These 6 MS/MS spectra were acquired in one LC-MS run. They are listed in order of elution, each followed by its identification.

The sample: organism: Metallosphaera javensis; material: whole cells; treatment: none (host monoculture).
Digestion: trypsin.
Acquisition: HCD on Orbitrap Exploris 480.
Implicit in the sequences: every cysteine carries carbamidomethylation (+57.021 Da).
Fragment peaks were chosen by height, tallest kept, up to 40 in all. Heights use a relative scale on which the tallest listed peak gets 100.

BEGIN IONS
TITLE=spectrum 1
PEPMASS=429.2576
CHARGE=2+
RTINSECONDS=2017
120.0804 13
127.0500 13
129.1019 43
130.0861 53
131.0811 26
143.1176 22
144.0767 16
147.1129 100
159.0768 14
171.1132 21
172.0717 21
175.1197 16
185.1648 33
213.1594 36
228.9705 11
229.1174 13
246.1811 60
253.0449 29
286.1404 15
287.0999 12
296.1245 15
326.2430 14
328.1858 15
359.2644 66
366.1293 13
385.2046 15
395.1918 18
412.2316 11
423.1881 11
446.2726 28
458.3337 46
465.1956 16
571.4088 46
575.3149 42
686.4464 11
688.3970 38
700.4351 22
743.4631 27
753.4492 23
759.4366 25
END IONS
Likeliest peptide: NGDLVLVK
Estimated probability: 99%
Formula: C38H68N10O12 | Intensity explained: 59% | Backbone bonds with an ion: 7 of 7
Peaks accounted for:
y1-H2O+: 129.1019
y1-NH3+: 130.0861
a2+: 144.0767
y1+: 147.1129
b2+: 172.0717
int(LV-CO): 185.1648
int(LV): 213.1594
int(DL): 229.1174
y2+: 246.1811
int(GDL): 286.1404
b3+: 287.0999
int(LVL): 326.2430
int(DLV): 328.1858
y3+: 359.2644
y4+: 458.3337
y5+: 571.4088
y6+: 686.4464
y7+: 743.4631

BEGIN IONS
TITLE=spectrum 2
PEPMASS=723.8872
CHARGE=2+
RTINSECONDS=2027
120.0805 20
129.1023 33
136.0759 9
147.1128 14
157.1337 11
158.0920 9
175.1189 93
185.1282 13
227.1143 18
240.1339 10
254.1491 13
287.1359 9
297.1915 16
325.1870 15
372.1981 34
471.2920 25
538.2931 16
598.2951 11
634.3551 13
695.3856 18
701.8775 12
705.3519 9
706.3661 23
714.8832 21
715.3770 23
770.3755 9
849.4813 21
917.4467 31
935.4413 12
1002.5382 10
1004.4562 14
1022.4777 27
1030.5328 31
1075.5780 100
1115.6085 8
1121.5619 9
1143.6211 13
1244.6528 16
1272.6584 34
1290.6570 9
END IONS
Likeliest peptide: GASRPEATFIIER
Estimated probability: 99%
Formula: C63H103N19O20 | Intensity explained: 58% | Backbone bonds with an ion: 7 of 12
Peaks accounted for:
Imm-F: 120.0805
y1-NH3+: 158.0920
y1+: 175.1189
y2-NH3+: 287.1359
b4+: 372.1981
y9++: 538.2931
b6+: 598.2951
prec-H2O++: 714.8832
prec-NH3++: 715.3770
b8+: 770.3755
y7+: 849.4813
b9+: 917.4467
a10+: 1002.5382
b10+: 1030.5328
y9+: 1075.5780
b11+: 1143.6211
b12+: 1272.6584

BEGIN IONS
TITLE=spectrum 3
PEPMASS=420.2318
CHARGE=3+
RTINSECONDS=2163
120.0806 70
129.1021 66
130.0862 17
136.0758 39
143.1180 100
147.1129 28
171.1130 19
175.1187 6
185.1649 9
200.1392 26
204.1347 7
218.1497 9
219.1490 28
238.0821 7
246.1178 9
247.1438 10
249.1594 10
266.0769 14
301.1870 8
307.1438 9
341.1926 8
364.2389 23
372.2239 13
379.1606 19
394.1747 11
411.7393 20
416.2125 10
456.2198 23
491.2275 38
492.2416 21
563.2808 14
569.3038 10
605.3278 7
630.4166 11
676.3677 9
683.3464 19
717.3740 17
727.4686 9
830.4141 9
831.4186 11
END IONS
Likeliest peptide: NIADKLIPSCK
Estimated probability: 90%
Formula: C54H95N15O17S | Intensity explained: 26% | Backbone bonds with an ion: 4 of 10
Peaks accounted for:
y1-H2O+: 129.1021
y1-NH3+: 130.0862
y1+: 147.1129
a2+: 200.1392
y4++: 246.1178
y2+: 307.1438
y3+: 394.1747
y4+: 491.2275

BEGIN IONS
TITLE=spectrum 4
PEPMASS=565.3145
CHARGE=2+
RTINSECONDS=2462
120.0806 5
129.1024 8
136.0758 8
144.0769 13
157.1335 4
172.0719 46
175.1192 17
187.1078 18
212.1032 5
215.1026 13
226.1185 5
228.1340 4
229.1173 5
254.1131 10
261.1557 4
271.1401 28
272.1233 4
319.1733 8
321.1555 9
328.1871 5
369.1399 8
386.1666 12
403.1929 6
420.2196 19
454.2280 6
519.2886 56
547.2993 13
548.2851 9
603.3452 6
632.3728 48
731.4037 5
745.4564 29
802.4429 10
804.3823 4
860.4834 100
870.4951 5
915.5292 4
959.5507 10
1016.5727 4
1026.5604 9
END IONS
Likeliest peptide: DVLAQTLQGGK
Estimated probability: 90%
Formula: C48H84N14O17 | Intensity explained: 12% | Backbone bonds with an ion: 5 of 10
Peaks accounted for:
y1-H2O+: 129.1024
a2+: 187.1078
b2+: 215.1026
y3+: 261.1557
b3+: 328.1871
y6+: 603.3452
y7+: 731.4037
y8+: 802.4429
y9+: 915.5292

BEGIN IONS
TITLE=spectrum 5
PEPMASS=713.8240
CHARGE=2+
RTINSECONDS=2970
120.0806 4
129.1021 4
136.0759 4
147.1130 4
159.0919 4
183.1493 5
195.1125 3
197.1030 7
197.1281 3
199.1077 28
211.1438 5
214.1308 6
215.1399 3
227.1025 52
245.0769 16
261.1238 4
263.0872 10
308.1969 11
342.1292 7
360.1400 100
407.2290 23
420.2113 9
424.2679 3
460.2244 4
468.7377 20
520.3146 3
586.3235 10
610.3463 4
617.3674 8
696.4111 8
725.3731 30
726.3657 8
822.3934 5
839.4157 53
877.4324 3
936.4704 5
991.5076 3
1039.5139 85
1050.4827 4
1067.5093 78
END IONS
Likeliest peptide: GRPLWDNPMPED
Estimated probability: 99%
Formula: C62H91N17O20S | Intensity explained: 84% | Backbone bonds with an ion: 8 of 11
Peaks accounted for:
Imm-W: 159.0919
int(PL-CO): 183.1493
b2-NH3+: 197.1030
int(PE-CO): 199.1077
int(PL): 211.1438
b2+: 214.1308
int(PE): 227.1025
y2-H2O+: 245.0769
y2+: 263.0872
y3-H2O+: 342.1292
y3+: 360.1400
b7++: 420.2113
b4+: 424.2679
b8-NH3++: 460.2244
b8++: 468.7377
b5+: 610.3463
b6+: 725.3731
b7-NH3+: 822.3934
b7+: 839.4157
b8+: 936.4704
a9+: 1039.5139
b9-NH3+: 1050.4827
b9+: 1067.5093

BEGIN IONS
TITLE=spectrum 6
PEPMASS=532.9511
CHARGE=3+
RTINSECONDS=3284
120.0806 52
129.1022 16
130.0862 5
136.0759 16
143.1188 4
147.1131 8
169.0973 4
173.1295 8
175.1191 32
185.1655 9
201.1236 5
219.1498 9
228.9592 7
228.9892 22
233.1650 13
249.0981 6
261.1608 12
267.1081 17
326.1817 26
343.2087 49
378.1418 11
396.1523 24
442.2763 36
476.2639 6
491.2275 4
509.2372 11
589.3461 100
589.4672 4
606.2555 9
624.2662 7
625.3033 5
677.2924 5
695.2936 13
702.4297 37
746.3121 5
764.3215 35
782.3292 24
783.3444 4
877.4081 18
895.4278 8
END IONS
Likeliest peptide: EHEIDASIIFVPAR
Estimated probability: 99%
Formula: C72H113N19O22 | Intensity explained: 83% | Backbone bonds with an ion: 11 of 13
Peaks accounted for:
Imm-F: 120.0806
int(PA): 169.0973
int(SI-CO): 173.1295
y1+: 175.1191
int(SI): 201.1236
int(IF-CO): 233.1650
b2-H2O+: 249.0981
int(IF): 261.1608
b2+: 267.1081
y3-NH3+: 326.1817
y3+: 343.2087
b3-H2O+: 378.1418
b3+: 396.1523
y4+: 442.2763
b4-H2O+: 491.2275
b4+: 509.2372
y5+: 589.3461
b5-H2O+: 606.2555
b5+: 624.2662
b6-H2O+: 677.2924
b6+: 695.2936
y6+: 702.4297
b7-H2O+: 764.3215
b7+: 782.3292
b8-H2O+: 877.4081
b8+: 895.4278